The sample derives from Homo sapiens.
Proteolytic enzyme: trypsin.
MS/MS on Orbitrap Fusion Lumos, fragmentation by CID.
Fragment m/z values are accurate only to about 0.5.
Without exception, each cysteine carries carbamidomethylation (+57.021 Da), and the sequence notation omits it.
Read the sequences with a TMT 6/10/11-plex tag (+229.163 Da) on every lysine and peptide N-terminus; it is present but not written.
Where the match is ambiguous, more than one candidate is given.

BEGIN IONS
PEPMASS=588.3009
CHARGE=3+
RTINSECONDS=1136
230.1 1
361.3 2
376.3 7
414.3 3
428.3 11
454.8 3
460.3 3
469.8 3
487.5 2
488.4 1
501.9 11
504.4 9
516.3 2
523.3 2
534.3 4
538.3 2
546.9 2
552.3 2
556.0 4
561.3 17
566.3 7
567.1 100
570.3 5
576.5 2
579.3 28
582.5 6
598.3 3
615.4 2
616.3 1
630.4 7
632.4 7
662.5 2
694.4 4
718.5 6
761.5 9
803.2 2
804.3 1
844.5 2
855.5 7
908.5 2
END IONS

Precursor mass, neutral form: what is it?
That works out to 1761.881 Da: (m/z − 1.00728) × 3.

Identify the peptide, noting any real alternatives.
MVEEHM(ox)EQQK [very strong, 99%]

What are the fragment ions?
561.3 → a_3
501.9 → b_6 2+
428.3 → b_5 2+
761.5 → y_4
504.4 → y_2
566.3 → b_7 2+
632.4 → y_3
376.3 → y_1
855.5 → b_5
630.4 → b_8 2+
718.5 → b_4
694.4 → b_9 2+
454.8 → y_5 2+
460.3 → b_2
908.5 → y_5
523.3 → y_6 2+
361.3 → b_1

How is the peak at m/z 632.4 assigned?
Peak m/z 632.4 -> y_3: the last 3 residues (QQK), charge 1+.

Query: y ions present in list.
y1, y2, y3, y4, y5 and y6.

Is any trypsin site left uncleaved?
None.

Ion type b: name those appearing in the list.
b1, b2, b4, b5, b6, b7, b8 and b9.